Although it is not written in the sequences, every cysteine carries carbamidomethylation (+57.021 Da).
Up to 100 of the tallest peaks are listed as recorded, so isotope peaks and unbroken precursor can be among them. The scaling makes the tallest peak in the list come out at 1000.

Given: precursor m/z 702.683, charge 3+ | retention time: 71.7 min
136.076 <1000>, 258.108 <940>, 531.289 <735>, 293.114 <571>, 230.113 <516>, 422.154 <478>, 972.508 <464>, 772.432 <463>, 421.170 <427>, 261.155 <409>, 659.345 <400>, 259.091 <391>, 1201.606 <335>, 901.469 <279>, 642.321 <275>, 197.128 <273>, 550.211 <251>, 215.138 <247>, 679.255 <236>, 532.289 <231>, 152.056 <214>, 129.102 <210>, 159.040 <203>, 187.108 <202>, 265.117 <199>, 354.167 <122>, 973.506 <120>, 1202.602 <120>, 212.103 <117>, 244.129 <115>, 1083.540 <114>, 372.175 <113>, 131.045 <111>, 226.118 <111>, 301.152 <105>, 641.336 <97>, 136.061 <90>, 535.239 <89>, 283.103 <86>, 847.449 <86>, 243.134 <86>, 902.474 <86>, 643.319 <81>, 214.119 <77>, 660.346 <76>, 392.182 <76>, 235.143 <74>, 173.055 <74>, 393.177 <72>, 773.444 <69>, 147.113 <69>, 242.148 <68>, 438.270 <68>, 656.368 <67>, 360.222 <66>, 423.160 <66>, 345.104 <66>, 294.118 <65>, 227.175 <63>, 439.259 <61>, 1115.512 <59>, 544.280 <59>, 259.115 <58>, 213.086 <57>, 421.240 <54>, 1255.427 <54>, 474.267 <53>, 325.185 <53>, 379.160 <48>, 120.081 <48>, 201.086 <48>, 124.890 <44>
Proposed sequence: (carb)-DVYEELLTQAEIQGNVNK (high, 90%)
Modified residues: carbamylation on the N-terminus | Molecular formula: C90H144N24O34 | Calculated monoisotopic mass: 2105.0277 Da | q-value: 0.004 | Observed mass: 2105.027 Da
What each peak is: 129.10 is y1-H2O; 131.05 is a1; 136.08 is imm(Y); 147.11 is y1; 159.04 is b1; 197.13 is int(LT-H2O); 201.09 is int(AE); 214.12 is int(NV); 215.14 is int(LT); 227.18 is int(LL); 230.11 is a2; 242.15 is int(IQ); 243.13 is int(EL); 244.13 is y2-NH3; 258.11 is b2; 259.09 is int(EE); 261.16 is y2; 265.12 is int(YE-CO); 293.11 is int(YE); 294.12 is int(YE) iso1; 301.15 is int(TQA); 354.17 is int(EEL-H2O); 360.22 is y3; 372.18 is int(EEL); 392.18 is int(VYE); 393.18 is a3; 421.17 is b3; 422.15 is int(YEE); 423.16 is int(YEE) iso1; 474.27 is y4; 531.29 is y5; 532.29 is y5 iso1; 535.24 is int(YEEL); 550.21 is b4; 642.32 is y6-NH3; 643.32 is y6-NH3 iso1; 659.35 is y6; 660.35 is y6 iso1; 679.26 is b5; 772.43 is y7; 901.47 is y8; 902.47 is y8 iso1; 972.51 is y9; 973.51 is y9 iso1; 1083.54 is y10-NH3; 1201.61 is y11; 1202.60 is y11 iso1

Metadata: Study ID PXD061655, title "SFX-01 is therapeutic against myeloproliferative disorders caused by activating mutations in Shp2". The sample derives from Mus musculus. The peptides result from digestion with trypsin. Which instrument? Q Exactive.